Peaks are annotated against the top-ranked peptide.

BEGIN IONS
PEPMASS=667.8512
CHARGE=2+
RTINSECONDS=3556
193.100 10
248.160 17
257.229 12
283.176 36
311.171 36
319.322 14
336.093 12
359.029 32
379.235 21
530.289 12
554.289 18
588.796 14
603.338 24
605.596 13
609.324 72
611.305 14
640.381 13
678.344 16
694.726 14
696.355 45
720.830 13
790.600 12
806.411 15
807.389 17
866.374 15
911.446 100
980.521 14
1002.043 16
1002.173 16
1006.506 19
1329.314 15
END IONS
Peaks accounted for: 248.160 y2 | 609.324 y5 | 696.355 y6 | 911.446 y8 | 554.289 y10 2+ | 611.305 y11 2+ | 311.171 b3 | 678.344 y6-H2O | 807.389 y7-NH3 | 806.411 b8-NH3 | 283.176 a3
Best match: INT[Dehydrated]ISQSPTYTK 60%
Observed mass: 1333.688 Da

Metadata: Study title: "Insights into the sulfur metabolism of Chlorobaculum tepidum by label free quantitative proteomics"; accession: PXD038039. Biological source: Chlorobaculum tepidum TLS. Experimental condition: material: whole cell lysate; time: 40 hours post incubation. The digest was prepared with trypsin. Note that fragmentation was by HCD.